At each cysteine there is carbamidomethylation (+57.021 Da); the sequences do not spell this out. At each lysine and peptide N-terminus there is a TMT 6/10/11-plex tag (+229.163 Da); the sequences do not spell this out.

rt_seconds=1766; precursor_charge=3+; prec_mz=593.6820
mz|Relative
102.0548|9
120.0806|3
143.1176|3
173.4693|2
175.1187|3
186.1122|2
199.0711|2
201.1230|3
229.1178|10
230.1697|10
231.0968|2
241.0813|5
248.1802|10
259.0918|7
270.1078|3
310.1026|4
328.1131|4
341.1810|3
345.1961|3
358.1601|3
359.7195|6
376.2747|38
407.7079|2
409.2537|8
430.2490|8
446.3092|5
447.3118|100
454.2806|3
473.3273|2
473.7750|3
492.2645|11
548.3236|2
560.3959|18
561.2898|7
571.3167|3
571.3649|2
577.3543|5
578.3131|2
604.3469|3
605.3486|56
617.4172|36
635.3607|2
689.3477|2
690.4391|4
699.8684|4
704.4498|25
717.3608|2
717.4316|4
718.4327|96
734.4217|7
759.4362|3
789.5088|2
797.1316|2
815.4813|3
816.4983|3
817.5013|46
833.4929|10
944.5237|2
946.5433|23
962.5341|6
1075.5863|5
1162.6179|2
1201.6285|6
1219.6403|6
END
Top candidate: DFIIVEESGIAK [firm, 99%]
Modified residues: only the fixed ones
Intensity explained: 82%
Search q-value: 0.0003
Protein: Alanine--tRNA ligase (ALA1, G0SF58)
Position in protein: 877-888
Stretches of unproven order: none
Marked peaks: 102.0548 imm(E), 120.0806 imm(F), 201.1230 int VE-CO, 229.1178 int VE, 230.1697 cleaved tag, 231.0968 int EE-CO, 241.0813 int EE-H2O, 259.0918 int EE, 345.1961 b1, 358.1601 int VEE, 376.2747 y1, 447.3118 y2, 492.2645 b2, 560.3959 y3, 577.3543 a3, 605.3486 b3, 617.4172 y4, 690.4391 a4, 704.4498 y5, 718.4327 b4, 789.5088 a5, 815.4813 y6-H2O, 817.5013 b5, 833.4929 y6, 944.5237 y7-H2O, 946.5433 b6, 962.5341 y7, 1075.5863 b7, 1162.6179 b8, 1201.6285 b9-H2O, 1219.6403 b9

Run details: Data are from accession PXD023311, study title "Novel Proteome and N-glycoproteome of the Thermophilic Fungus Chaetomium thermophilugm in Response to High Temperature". Organism of origin: Thermochaetoides thermophila. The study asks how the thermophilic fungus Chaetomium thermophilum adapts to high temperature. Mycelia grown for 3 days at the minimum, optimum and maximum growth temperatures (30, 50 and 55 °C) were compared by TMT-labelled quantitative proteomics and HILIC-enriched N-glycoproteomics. Recorded for this sample: strain: CGMCC 3.17990; material: mycelium; medium: CCM medium; time: 3 days growth; temperature: 30, 50 and 55 °C mixed in one TMT set; fraction: 13. Proteins were digested with trypsin. These are HCD spectra acquired on Q Exactive Plus.